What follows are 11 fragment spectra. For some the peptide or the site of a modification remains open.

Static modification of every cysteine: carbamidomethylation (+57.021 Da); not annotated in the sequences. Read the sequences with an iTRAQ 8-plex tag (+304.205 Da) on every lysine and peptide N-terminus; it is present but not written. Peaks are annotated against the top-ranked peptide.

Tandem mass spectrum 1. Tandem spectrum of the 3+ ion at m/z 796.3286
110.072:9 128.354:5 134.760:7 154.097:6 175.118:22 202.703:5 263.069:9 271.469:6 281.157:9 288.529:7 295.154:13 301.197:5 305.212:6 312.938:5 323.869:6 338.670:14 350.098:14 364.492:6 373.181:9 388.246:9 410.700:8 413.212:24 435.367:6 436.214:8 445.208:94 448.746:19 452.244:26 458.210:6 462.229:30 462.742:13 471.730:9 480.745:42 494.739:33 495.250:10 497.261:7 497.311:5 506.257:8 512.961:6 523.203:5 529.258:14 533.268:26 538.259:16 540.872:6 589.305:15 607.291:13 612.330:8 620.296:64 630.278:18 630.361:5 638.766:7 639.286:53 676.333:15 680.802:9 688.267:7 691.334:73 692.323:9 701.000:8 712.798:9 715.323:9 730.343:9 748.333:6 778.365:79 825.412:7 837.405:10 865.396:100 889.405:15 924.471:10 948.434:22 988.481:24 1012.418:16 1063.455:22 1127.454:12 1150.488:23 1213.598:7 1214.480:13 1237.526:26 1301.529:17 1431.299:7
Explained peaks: imm(H) 110.072, y1 175.118, int(DM(+15.99)) 263.069, b2++ 295.154, whole tag 305.212, b3++ 338.670, int(SDM(+15.99)) 350.098, b4-H2O++ 373.181, b5++ 410.700, y4-NH3 445.208, b1 452.244, y4 462.229, b7-H3PO4++ 494.739, y5 533.268, b8-H3PO4++ 538.259, b2 589.305, b3-CH4SO 612.330, y6 620.296, b10-H3PO4++ 639.286, b3 676.333, b10++ 688.267, y7 691.334, b11-H3PO4++ 712.798, y8 778.365, y9 865.396, b6-H3PO4 889.405, y10-CH4SO 948.434, b7-H3PO4 988.481, y10 1012.418, y11-CH4SO 1063.455, y11 1127.454, y12-CH4SO 1150.488, y12 1214.480, y13-CH4SO 1237.526, y13 1301.529
Top hit: M(+15.99)HSSGS(+79.97)VSSDM(+15.99)SSASAGTER (70%); M(+15.99)HSS(+79.97)GSVSSDM(+15.99)SSASAGTER (25%)
Same sequence; the site is what is uncertain.

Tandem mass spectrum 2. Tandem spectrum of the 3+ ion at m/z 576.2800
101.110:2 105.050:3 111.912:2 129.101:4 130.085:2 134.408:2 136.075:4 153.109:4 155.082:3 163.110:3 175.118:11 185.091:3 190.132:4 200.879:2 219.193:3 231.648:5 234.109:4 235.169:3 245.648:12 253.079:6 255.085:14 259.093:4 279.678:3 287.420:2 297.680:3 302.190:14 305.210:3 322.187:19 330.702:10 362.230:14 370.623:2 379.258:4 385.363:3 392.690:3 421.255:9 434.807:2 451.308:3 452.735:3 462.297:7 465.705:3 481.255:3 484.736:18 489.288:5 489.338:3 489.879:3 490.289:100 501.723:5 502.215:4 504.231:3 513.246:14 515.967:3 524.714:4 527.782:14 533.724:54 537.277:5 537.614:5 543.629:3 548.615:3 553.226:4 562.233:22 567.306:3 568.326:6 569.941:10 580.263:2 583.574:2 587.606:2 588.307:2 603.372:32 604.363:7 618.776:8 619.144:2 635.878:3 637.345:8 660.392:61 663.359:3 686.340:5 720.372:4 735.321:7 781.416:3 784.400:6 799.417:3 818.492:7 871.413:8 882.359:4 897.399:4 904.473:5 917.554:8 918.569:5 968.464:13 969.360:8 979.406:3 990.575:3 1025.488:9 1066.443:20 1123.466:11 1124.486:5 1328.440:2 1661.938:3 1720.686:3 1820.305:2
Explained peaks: int(GP) 155.082, y1 175.118, int(PS) 185.091, whole tag 305.210, y2 322.187, b1 362.230, y6-H3PO4++ 392.690, y3 421.255, a2 462.297, y8-H3PO4++ 484.736, b2 490.289, y8-CH4SO++ 501.723, y9-H3PO4++ 513.246, y8-H2O++ 524.714, y8++ 533.724, y9-H2O++ 553.226, y9++ 562.233, y4 568.326, precursor-H2O+++ 569.941, b3 603.372, y10++ 618.776, y5-H3PO4 637.345, b4 660.392, y5 735.321, y7-H3PO4 871.413, y6 882.359, y8-H3PO4 968.464, y9-H3PO4 1025.488, y8 1066.443, y9 1123.466, y9 isotope 1124.486
Top hit: GQLGPSM(+15.99)S(+79.97)FVFR via the M+1 peak (99%)
Elemental formula: C67[13C]7H117N19[15N]O23PS
Intensity explained: 63%
Bond coverage: 10 of 11

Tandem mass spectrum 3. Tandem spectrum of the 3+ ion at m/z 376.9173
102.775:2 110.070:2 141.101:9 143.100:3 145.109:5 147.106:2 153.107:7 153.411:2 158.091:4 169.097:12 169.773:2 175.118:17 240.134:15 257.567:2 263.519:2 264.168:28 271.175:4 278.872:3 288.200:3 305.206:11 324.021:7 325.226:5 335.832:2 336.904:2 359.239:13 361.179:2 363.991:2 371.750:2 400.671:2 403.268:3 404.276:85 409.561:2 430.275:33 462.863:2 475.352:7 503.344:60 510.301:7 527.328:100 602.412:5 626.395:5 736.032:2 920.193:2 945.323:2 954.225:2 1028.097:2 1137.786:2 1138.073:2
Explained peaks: int(PA-CO) 141.101, y1-NH3 158.091, int(PA) 169.097, y1 175.118, int(PAA) 240.134, y5++ 264.168, y2-NH3 271.175, y2 288.200, whole tag 305.206, y3 359.239, b1 404.276, y4 430.275, a2 475.352, b2 503.344, y5-NH3 510.301, y5 527.328, b3 602.412, y6 626.395
Top hit: VVVPAALR (99%)
Elemental formula: C45[13C]7H93N14[15N]O12
Error: -2.9 ppm
Intensity explained: 85%
Bond coverage: 7 of 7

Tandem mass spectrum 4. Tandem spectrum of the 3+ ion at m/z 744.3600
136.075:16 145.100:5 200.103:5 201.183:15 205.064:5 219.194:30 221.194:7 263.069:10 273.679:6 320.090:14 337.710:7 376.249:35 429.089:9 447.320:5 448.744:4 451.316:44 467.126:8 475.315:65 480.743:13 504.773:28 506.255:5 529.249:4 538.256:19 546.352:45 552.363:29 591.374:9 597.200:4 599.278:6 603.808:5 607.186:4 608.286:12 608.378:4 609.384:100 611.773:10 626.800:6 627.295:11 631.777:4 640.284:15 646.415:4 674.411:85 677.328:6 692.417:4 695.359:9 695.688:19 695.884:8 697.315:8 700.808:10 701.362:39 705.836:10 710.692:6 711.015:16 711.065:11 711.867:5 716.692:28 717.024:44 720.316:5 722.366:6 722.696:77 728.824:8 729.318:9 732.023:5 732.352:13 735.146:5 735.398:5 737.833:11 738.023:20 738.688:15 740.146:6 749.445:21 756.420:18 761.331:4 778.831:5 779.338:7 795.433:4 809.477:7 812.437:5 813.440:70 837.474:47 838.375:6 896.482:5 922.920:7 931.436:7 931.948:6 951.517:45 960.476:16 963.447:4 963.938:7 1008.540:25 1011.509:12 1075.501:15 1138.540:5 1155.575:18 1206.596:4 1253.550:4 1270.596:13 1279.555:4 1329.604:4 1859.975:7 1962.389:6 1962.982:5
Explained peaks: imm(Y) 136.075, int(AQ) 200.103, int(GM(+15.99)) 205.064, int(M(+15.99)D) 263.069, int(GM(+15.99)D) 320.090, b1 376.249, a2 447.320, y6-CH4SO++ 448.744, y1 451.316, int(GM(+15.99)DM(+15.99)) 467.126, b2 475.315, y6++ 480.743, y7-CH4SO++ 506.255, y7-H2O++ 529.249, y7++ 538.256, b3 546.352, y2 552.363, y3-H2O 591.374, y9-CH4SO++ 608.286, y3 609.384, y8++ 611.773, y9++ 640.284, a4 646.415, b4 674.411, y4-CH4SO 692.417, precursor-CH4SO+++ 722.696, precursor-H2O+++ 738.023, y5-CH4SO 749.445, y4 756.420, y11++ 778.831, y11++ isotope 779.338, y5-H2O 795.433, a5 809.477, y5 813.440, b5 837.474, y6-CH4SO 896.482, b6 951.517, y6 960.476, b7 1008.540, y7-CH4SO 1011.509, y7 1075.501, b8-NH3 1138.540, b8 1155.575, b9-CH4SO 1206.596, b9 1270.596, y9 1279.555, y10-CH4SO 1329.604
Top hit: AVAQYNGM(+15.99)DM(+15.99)GM(+15.99)GTK via the M+1 peak (99%)
Elemental formula: C78[13C]14H152N24[15N]2O31S3
Intensity explained: 66%
Bond coverage: 14 of 14

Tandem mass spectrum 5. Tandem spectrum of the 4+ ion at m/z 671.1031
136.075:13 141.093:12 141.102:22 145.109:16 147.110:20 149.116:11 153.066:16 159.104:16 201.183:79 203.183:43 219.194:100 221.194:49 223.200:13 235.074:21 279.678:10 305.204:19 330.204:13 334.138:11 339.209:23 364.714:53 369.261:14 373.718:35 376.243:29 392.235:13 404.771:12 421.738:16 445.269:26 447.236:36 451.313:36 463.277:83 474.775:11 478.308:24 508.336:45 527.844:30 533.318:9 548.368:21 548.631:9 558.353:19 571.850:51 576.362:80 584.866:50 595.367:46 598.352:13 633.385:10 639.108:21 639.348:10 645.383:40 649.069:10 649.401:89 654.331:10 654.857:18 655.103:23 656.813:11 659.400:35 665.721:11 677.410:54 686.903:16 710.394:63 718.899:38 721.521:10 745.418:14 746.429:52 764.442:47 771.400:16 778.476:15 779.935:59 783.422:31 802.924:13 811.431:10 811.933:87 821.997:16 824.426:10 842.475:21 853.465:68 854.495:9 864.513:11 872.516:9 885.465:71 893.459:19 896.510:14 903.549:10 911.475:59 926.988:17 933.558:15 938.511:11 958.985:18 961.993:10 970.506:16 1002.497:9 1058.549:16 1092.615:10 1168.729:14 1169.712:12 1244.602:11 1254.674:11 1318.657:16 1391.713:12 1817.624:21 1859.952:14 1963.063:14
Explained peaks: int(SM(+15.99)) 235.074, int(FGE) 334.138, b1 376.243, b2-H2O 445.269, y1 451.313, b2 463.277, y2 508.336, a3 548.368, b3-H2O 558.353, y5++ 571.850, b3 576.362, y3 595.367, y6++ 645.383, precursor-CH4SO++++ 654.857, precursor-CH4SO++++ isotope 655.103, b4-H2O 659.400, b4 677.410, y7-CH4SO++ 686.903, y4 710.394, y7++ 718.899, b5-H2O 746.429, b5 764.442, y9-CH4SO++ 779.935, y8++ 783.422, y9-H2O++ 802.924, y9++ 811.933, y10-CH4SO++ 853.465, y10++ 885.465, b6-H2O 893.459, b6 911.475, y11-CH4SO++ 926.988, y11++ 958.985, y12-CH4SO++ 970.506, y12++ 1002.497, b7 1058.549, b9 1244.602
Top hit: ASITSM(+15.99)FGEM(+15.99)FKDSGK via the M+1 peak (99%)
Elemental formula: C96[13C]21H190N27[15N]3O36S2
Intensity explained: 51%
Bond coverage: 15 of 15

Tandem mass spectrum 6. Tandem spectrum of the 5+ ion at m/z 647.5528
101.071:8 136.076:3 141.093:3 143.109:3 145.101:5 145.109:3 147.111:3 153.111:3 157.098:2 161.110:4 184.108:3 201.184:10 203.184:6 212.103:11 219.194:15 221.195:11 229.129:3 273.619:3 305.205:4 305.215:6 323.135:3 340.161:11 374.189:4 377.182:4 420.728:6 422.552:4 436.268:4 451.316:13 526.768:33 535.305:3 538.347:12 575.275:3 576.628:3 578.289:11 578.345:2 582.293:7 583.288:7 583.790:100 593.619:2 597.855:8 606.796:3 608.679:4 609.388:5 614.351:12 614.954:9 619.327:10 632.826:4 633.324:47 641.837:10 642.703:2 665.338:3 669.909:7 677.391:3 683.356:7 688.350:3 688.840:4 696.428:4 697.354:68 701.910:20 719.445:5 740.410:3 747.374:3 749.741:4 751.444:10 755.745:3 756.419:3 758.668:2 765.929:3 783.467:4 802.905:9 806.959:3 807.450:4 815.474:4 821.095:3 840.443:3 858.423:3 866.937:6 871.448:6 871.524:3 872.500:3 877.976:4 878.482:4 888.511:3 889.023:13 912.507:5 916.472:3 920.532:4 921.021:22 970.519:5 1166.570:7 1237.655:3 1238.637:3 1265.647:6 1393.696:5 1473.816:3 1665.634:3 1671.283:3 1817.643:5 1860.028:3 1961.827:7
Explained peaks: imm(Q) 101.071, imm(Y) 136.076, int(PN-CO) 184.108, int(PN) 212.103, whole tag 305.215, int(QPN) 340.161, b4++ 420.728, y1 451.316, b6++ 526.768, y2 538.347, b7-NH3++ 575.275, b7++ 583.790, y3 609.388, y11+++ 614.351, b8++ 633.324, y7-CH4SO++ 669.909, b3 677.391, b9-H2O++ 688.350, b9-NH3++ 688.840, b9++ 697.354, y7++ 701.910, y8-CH4SO++ 719.445, y8++ 751.444, y4 756.419, y9-CH4SO++ 783.467, b11++ 802.905, y9-NH3++ 806.959, y5-CH4SO 807.450, y9++ 815.474, b4 840.443, b12-NH3++ 858.423, b12++ 866.937, y5 871.448, int(PNQVK) 871.524, y10++ 872.500, y11-CH4SO++ 889.023, y11-NH3++ 912.507, b13++ 916.472, y11++ 921.021, y6 970.519, b7 1166.570, a8 1237.655, b8 1265.647, b9 1393.696
Top hit: TRDYPDNVQPNQVKVDM(+15.99)ASK (99%)
Elemental formula: C118[13C]21H229N38[15N]3O44S
Error: -0.1 ppm
Intensity explained: 67%
Bond coverage: 16 of 19

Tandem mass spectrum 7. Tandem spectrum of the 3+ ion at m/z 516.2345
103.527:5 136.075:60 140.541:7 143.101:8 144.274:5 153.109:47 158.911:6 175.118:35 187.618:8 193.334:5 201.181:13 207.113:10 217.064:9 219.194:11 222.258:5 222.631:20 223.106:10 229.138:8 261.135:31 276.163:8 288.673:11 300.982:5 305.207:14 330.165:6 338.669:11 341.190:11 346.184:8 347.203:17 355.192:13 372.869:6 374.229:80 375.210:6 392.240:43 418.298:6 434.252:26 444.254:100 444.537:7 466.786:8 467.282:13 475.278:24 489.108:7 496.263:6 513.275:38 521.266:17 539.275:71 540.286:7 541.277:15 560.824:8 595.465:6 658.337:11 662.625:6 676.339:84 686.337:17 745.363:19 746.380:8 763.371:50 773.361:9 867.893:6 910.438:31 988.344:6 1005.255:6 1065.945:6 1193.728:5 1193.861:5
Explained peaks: imm(Y) 136.075, y1 175.118, y4++ 222.631, y2 276.163, whole tag 305.207, y3-NH3 330.165, y6-H3PO4++ 338.669, y3 347.203, b1 392.240, y4 444.254, b2-CH4SO 475.278, y5-H3PO4 513.275, b2-H2O 521.266, b2 539.275, b2 isotope 540.286, a3 658.337, y6-H3PO4 676.339, b3 686.337, y7-H3PO4 763.371, b4 773.361, y8-H3PO4 910.438
Top hit: SM(+15.99)FSYS(+79.97)PATR (99%)
Elemental formula: C57[13C]7H100N16[15N]O23PS
Error: -1.6 ppm
Intensity explained: 57%
Bond coverage: 8 of 9

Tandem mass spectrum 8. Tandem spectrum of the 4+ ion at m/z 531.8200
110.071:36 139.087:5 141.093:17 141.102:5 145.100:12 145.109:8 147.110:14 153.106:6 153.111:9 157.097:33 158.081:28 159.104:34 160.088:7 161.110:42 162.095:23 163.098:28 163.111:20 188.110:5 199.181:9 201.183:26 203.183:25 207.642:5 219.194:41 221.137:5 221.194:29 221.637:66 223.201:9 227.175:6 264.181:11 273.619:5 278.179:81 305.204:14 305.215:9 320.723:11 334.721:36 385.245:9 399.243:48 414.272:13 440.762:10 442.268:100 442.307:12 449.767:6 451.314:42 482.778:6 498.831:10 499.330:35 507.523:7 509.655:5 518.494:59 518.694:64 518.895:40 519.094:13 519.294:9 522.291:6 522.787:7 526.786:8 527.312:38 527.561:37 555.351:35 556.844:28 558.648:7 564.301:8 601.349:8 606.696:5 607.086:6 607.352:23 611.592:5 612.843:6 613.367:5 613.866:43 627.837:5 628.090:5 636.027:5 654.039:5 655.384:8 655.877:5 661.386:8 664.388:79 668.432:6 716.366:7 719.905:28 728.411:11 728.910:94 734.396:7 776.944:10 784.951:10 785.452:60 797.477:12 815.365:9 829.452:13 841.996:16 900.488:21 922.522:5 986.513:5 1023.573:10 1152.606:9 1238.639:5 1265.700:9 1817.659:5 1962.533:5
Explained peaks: imm(H) 110.071, int(LL-CO) 199.181, b1++ 221.637, int(LL) 227.175, b2++ 278.179, whole tag 305.215, b3++ 334.721, b4++ 399.243, a1 414.272, b5-H2O++ 440.762, b1 442.268, y2++ 442.307, b5++ 449.767, y1 451.314, y3++ 499.330, precursor-H2O++++ 527.312, precursor-NH3++++ 527.561, b2 555.351, y4++ 556.844, b9+++ 558.648, b7++ 564.301, y5++ 613.866, y6-H2O++ 655.384, y6-NH3++ 655.877, y6++ 664.388, b3 668.432, y7-H2O++ 719.905, y7++ 728.910, y8-NH3++ 776.944, y8++ 785.452, b4 797.477, y9++ 841.996
Top hit: HLLETNDNKK (99%)
Elemental formula: C72[13C]21H158N25[15N]3O27
Error: +2.0 ppm
Intensity explained: 52%
Bond coverage: 9 of 9

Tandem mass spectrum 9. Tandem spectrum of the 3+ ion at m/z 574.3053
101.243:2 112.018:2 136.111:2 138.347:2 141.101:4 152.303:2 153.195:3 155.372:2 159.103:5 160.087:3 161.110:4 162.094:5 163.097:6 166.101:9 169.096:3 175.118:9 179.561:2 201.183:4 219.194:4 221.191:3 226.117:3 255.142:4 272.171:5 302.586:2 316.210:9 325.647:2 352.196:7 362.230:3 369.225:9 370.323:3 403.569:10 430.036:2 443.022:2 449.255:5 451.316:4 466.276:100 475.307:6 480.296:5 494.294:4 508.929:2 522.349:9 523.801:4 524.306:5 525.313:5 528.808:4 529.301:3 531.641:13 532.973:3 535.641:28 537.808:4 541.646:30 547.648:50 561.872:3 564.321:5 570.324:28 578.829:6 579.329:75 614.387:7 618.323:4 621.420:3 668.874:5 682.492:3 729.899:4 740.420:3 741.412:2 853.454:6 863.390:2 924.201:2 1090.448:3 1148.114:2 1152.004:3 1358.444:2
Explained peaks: int(PA-CO) 141.101, int(PA) 169.096, y1 175.118, y2-NH3 255.142, y2 272.171, b3++ 316.210, y3-NH3 352.196, b1 362.230, y3 369.225, y4-NH3 449.255, y4 466.276, b2 475.307, b7++ 494.294, b8-H2O++ 528.808, b8-NH3++ 529.301, b8++ 537.808, precursor-H3PO4+++ 541.646, b9-H3PO4++ 579.329, b3-NH3 614.387
Top hit: GLRPASTST(+79.97)PPPR (80%); GLRPASTS(+79.97)TPPPR (15%)
Same sequence; the site is what is uncertain.

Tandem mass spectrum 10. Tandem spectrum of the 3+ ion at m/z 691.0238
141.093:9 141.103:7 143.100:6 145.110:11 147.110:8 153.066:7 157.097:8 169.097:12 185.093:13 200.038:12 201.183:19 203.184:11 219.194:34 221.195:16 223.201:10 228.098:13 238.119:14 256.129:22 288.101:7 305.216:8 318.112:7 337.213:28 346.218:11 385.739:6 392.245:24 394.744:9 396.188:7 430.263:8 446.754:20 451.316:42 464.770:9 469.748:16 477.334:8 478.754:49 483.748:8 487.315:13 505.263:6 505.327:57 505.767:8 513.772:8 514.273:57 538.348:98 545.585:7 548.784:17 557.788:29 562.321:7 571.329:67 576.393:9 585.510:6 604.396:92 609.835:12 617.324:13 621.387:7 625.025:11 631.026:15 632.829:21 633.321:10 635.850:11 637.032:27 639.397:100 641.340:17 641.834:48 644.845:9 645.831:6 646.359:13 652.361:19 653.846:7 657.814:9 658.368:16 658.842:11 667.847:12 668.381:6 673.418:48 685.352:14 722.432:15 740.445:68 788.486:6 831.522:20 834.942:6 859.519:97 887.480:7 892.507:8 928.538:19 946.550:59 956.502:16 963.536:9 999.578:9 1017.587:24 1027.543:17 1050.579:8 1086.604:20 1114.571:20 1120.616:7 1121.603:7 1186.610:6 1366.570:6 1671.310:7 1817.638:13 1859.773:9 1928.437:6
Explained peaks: int(PA-CO) 141.103, int(SP-CO) 157.097, int(PA) 169.097, int(SP) 185.093, int(SPA-H2O) 238.119, int(SPA) 256.129, whole tag 305.216, b1 392.245, y1 451.316, a2 477.334, y6-H3PO4++ 478.754, b2-H2O 487.315, b2 505.327, y7-H3PO4++ 514.273, y2 538.348, y8-H3PO4++ 557.788, b3 604.396, y3-H2O 621.387, y3 639.397, y10-H3PO4++ 641.834, precursor-H3PO4+++ 658.368, b4-H2O 673.418, precursor-NH3+++ 685.352, y4-H2O 722.432, y4 740.445, b5 788.486, a6 831.522, b6 859.519, y5 887.480, b7-H2O 928.538, b7 946.550, y6-H3PO4 956.502, b8-H2O 999.578, b8 1017.587, y7-H3PO4 1027.543, b9-H3PO4 1086.604, y8-H3PO4 1114.571
Top hit: SIVSPASAS(+79.97)M(+15.99)TTSK (99%)
Elemental formula: C70[13C]14H148N21[15N]2O32PS
Error: -1.6 ppm
Intensity explained: 61%
Bond coverage: 12 of 13

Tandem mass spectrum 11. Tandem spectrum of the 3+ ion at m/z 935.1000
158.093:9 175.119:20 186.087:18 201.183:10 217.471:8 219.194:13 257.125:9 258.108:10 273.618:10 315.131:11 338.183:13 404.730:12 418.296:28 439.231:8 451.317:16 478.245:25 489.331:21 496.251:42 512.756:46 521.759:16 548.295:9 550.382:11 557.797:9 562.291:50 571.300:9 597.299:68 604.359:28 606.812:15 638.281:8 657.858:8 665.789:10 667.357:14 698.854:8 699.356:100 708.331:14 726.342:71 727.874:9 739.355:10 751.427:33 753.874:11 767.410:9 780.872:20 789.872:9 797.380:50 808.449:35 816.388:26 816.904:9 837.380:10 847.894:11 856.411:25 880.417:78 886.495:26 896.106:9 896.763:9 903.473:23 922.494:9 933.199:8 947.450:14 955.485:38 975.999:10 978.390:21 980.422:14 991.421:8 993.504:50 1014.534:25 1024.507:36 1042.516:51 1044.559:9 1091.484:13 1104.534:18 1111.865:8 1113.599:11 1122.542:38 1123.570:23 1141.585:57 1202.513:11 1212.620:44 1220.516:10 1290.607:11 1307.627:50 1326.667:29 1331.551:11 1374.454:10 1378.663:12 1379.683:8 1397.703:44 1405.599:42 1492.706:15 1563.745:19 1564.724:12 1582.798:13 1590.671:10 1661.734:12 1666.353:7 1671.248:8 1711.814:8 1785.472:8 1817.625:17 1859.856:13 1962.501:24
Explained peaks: no ion series assigned
Top hit: unidentified

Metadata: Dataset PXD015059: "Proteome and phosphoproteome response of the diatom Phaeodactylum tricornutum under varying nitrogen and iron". Derived from Phaeodactylum tricornutum. The instrument used was LTQ Orbitrap Velos.